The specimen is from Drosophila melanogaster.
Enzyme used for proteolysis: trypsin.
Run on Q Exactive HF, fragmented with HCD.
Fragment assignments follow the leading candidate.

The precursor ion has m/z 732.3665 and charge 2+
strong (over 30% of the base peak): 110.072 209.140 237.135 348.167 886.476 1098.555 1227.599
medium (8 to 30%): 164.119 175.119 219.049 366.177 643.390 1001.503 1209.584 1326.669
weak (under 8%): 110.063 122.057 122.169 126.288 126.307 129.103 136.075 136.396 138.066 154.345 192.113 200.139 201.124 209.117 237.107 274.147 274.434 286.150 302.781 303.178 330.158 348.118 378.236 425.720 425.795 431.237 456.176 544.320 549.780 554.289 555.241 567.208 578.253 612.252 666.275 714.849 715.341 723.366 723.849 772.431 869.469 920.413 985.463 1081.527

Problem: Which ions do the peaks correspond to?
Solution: y9+ (1098.555), a2+ (209.140), b3-H2O+ (348.167), y10+ (1227.599), b2+ (237.135), Imm-H (110.072), y7+ (886.476), y11+ (1326.669), b3+ (366.177), y10-H2O+ (1209.584), y8+ (1001.503), y1+ (175.119), y5+ (643.390), y4+ (544.320), y3+ (431.237), p-H2O++ (723.366), y9-NH3+ (1081.527), y6+ (772.431), y9++ (549.780), y2+ (303.178), b8+ (920.413), p-NH3++ (723.849), y2-NH3+ (286.150), PDNEV internal (555.241), EPDN internal (456.176), b5+ (578.253)

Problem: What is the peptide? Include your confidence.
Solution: HVEPDNEVIQQR
Confidence in the match: 99%